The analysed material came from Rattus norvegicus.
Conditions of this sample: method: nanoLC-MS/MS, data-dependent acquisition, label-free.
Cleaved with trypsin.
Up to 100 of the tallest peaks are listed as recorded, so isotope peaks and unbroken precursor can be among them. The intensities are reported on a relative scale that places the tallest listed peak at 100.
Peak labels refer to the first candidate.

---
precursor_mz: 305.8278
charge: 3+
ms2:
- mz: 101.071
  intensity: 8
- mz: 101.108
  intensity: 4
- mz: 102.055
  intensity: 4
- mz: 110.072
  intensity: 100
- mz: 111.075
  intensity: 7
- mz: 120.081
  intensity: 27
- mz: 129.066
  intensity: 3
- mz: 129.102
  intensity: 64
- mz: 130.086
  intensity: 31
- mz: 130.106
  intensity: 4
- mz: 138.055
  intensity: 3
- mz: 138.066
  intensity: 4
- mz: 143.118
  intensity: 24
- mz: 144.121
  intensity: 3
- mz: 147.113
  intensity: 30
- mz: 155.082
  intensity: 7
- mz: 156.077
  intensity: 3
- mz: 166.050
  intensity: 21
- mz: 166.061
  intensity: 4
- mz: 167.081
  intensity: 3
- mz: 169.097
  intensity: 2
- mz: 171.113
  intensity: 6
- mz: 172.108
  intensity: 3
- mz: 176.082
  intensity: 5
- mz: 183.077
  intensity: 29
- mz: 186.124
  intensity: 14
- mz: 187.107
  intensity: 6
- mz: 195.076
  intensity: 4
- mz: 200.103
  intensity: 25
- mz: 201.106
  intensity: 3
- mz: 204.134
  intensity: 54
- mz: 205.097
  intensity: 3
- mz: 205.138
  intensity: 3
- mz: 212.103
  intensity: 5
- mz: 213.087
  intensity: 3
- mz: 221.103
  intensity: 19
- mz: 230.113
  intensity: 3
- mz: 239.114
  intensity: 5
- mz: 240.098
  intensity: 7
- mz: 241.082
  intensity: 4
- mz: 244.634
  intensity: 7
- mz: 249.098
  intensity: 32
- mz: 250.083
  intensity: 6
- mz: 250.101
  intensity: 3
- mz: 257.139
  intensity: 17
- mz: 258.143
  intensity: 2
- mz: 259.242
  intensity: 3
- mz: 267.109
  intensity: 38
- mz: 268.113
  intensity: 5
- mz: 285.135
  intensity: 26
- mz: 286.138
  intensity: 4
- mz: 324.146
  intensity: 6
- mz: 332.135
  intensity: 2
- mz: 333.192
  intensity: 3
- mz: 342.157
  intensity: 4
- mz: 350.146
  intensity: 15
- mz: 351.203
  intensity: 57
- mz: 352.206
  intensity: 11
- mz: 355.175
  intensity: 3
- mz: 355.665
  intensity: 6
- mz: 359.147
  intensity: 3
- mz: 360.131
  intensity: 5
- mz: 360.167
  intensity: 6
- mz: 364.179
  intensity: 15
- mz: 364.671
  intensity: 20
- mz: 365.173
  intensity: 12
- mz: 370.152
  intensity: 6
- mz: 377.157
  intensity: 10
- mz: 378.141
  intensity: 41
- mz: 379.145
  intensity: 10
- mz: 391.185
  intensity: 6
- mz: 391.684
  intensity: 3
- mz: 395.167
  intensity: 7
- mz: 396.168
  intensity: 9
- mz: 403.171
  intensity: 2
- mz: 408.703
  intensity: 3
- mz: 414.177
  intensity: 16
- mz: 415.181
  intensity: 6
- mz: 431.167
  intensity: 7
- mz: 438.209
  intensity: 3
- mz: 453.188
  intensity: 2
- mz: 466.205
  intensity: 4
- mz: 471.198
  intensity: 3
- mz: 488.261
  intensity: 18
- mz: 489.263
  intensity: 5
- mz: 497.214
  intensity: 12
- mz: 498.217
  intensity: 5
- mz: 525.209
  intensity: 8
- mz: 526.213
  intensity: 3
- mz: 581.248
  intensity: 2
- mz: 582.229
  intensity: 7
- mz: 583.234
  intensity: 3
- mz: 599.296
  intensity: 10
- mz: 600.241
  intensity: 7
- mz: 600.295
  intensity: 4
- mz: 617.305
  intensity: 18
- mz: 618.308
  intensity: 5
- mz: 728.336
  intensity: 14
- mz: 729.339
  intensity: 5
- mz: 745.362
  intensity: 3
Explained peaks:
147.113,y1 +K
204.134,y2 +G
351.203,y3 +F
488.261,y4 +H
244.634,y4++
617.305,y5 +E
745.362,y6 +Q
408.703,y7++ +A
171.113,b2 +VA
129.102,y1-H2O
130.086,y1-NH3
186.124,y2-H2O
187.107,y2-NH3
333.192,y3-H2O
599.296,y5-H2O
728.336,y6-NH3
364.179,y6-H2O++
364.671,y6-NH3++
143.118,a2
172.108,internal-AQ-CO
200.103,internal-AQ
205.097,internal-FG
239.114,internal-EH-CO
249.098,internal-EH-H2O
257.139,internal-HF-CO
267.109,internal-EH
285.135,internal-HF
342.157,internal-HFG
377.157,internal-QEH-H2O
395.167,internal-QEH
396.168,internal-EHF-H2O
414.177,internal-EHF
466.205,internal-AQEH
471.198,internal-EHFG
101.071,immonium Q
101.108,immonium K
102.055,immonium E
110.072,immonium H
120.081,immonium F
111.075,immonium H iso1
130.106,y1-H2O iso1
144.121,a2 iso1
201.106,internal-AQ iso1
205.138,y2 iso1
250.101,internal-EH-H2O iso1
258.143,internal-HF-CO iso1
268.113,internal-EH iso1
286.138,internal-HF iso1
352.206,y3 iso1
365.173,y6-NH3++ iso1
415.181,internal-EHF iso1
489.263,y4 iso1
600.295,y5-H2O iso1
618.308,y5 iso1
729.339,y6-NH3 iso1
Top hit: VAQEHFGK
How sure: very strong
Not ruled out: none
Modifications: none
Precursor error: +0.6 ppm
Cleavages seen: 7 of 7
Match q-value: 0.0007
Stretches of unproven order: none